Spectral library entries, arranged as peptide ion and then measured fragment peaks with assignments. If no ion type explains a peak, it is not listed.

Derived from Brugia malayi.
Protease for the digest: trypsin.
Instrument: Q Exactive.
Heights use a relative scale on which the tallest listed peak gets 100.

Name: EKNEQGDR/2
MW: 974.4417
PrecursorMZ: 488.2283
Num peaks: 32
101.071 11 Q immonium
101.108 5 K immonium
102.055 18 a1
112.087 11 R-NH3 immonium
158.092 15 y1-NH3
175.119 67 y1
216.098 6 internal-NE-CO
226.082 4 internal-NE-H2O
240.134 50 b2-H2O
241.118 4 b2-NH3
244.093 8 internal-NE
258.145 10 b2
273.119 6 y2-NH3
290.146 5 y2
301.115 4 internal-QGD
330.141 4 y3-NH3
347.167 34 y3
354.177 9 b3-H2O
372.152 6 internal-NEQ
372.187 9 b3
415.194 4 y7-NH3^2
423.707 15 y7^2
457.214 5 y4-H2O
458.198 13 y4-NH3
475.225 35 y4
479.223 87 p-H2O^2
483.219 5 b4-H2O
586.258 14 y5-H2O
604.268 34 y5
700.300 4 y6-H2O
701.285 14 y6-NH3
718.311 100 y6
Probability: 99%

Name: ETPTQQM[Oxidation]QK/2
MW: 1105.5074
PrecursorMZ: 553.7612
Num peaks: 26
101.072 11 Q immonium
102.056 8 a1
129.102 16 y1-H2O
130.086 4 y1-NH3
147.113 8 y1
171.113 9 internal-TP-CO
199.108 8 internal-TP
203.103 11 a2
212.104 6 internal-TQ-H2O
213.087 12 b2-H2O
230.114 5 internal-TQ
231.098 8 b2
258.147 7 y2-NH3
276.102 5 internal-QM[Oxidation]
327.167 9 internal-PTQ
422.209 8 y3
429.710 12 y7-H2O^2
430.201 7 y7-NH3^2
438.716 100 y7^2
533.238 6 y4-NH3
661.296 6 y5-NH3
678.325 12 y5
715.371 6 y6-CH4SO
779.370 13 y6
812.427 7 y7-CH4SO
876.427 29 y7
Probability: 99%